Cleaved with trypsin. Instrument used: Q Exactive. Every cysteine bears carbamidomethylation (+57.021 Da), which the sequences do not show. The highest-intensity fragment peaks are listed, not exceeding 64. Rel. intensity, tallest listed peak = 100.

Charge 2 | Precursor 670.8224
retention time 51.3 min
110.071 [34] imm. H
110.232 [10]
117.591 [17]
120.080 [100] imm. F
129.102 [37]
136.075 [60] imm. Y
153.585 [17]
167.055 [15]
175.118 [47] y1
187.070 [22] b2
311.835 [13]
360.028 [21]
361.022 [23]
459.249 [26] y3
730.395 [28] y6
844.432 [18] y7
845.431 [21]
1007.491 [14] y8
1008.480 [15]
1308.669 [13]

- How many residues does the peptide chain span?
  11 residues long.

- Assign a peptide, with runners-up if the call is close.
  EGFYNGTIFHR (0.99)

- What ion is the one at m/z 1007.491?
  Identity of m/z 1007.491: y8 - the last 8 residues (YNGTIFHR), charge 1+.